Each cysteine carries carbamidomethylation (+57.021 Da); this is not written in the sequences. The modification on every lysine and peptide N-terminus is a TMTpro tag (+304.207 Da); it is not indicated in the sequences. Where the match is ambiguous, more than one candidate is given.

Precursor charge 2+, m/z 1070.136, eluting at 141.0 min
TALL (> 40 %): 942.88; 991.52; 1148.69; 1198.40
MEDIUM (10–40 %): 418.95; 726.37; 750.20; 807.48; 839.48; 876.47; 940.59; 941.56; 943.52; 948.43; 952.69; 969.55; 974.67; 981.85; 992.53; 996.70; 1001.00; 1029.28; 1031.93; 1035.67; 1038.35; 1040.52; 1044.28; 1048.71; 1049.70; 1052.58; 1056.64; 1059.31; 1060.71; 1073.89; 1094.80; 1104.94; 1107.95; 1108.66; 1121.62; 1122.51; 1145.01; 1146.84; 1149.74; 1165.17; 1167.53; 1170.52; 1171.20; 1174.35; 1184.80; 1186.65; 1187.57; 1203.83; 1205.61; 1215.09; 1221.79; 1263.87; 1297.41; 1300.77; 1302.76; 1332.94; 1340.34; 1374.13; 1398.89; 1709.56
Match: SVGNTIDPVILFQK
Confidence in the match: 90%
Modified residues: only the fixed ones; Molecular formula: C86[13C]14H165N19[15N]4O27; Monoisotopic mass: 2138.2596 Da; Cleavages seen: 5 of 13; Protein match: Microtubule-associated protein 1B (MAP1B, P46821); Residues: 401-414; Species: Homo sapiens; Measured neutral mass: 2138.257 Da; Stretches of unproven order: S1-I6, P8-V9, F12-K14
Peak annotations: 726.37 [y3] | 839.48 [y4] | 876.47 [b6] | 952.69 [y5] | 991.52 [b7] | 992.53 [b7 13C] | 1060.71 [precursor-H2O^2] | 1148.69 [y7] | 1149.74 [y7 13C] | 1170.52 [b9-NH3] | 1187.57 [b9] | 1263.87 [y8] | 1300.77 [b10]

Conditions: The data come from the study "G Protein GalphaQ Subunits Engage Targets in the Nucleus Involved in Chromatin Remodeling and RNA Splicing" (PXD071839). Sampled organism(s): Homo sapiens. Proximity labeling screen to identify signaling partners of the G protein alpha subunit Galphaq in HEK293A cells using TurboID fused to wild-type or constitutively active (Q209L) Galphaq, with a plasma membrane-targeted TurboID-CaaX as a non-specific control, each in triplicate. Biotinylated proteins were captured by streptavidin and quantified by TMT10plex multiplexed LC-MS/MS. Conditions of this sample: strain: HEK293A; material: cells; extract: streptavidin pulldown of biotinylated proteins; multiplexed conditions: Galphaq(Q209L)-TurboID, Galphaq(wild type)-TurboID, TurboID-CaaX control. Digestion protease: trypsin. The fragmentation method was CID, and the measurements were made on Orbitrap Fusion. The fragment scans are low resolution (about ±0.5 m/z).